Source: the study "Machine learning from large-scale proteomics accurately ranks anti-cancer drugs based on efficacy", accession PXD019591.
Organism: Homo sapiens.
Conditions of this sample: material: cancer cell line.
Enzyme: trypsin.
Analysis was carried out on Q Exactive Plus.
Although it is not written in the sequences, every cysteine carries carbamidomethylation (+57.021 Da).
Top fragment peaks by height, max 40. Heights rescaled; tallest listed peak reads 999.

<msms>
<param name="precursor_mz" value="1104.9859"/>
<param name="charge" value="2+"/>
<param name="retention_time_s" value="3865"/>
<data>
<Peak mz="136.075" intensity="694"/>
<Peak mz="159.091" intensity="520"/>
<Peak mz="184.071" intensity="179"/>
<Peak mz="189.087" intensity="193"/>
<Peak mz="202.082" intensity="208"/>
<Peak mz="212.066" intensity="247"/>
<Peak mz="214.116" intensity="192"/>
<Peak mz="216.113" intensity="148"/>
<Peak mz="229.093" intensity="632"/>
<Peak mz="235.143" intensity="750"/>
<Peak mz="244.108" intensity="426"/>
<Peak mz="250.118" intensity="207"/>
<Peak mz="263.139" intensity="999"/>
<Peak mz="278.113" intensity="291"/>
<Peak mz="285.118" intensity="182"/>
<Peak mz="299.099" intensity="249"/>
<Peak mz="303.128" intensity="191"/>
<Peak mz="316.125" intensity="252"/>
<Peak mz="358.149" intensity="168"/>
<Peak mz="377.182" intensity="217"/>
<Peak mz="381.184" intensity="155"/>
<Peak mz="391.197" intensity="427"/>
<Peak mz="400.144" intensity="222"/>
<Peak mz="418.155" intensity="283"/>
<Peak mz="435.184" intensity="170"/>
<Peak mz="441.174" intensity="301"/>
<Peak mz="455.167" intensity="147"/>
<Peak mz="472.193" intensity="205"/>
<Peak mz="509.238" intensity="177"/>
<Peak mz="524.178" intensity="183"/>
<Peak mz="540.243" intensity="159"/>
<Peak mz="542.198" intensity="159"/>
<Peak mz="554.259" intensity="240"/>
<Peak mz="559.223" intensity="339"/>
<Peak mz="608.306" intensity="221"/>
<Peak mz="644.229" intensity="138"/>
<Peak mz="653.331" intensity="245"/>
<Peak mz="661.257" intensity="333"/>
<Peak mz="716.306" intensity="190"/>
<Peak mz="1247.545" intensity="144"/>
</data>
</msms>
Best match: VYINYYDMNAANVGWNNST (60%) / something else (40%)
Interpreted peaks:
m/z 263.139: b2
m/z 235.143: a2
m/z 136.075: immonium Y
m/z 159.091: immonium W
m/z 391.197: int YIN
m/z 661.257: y6-NH3
m/z 441.174: int NYY
m/z 418.155: y4-NH3
m/z 316.125: int NNS
m/z 653.331: b5
m/z 554.259: int YINY
m/z 472.193: int GWNN
m/z 189.087: y2-H2O
m/z 303.128: y3-H2O
m/z 524.178: int YDMN
m/z 435.184: y4
m/z 358.149: int GWN
m/z 1247.545: b10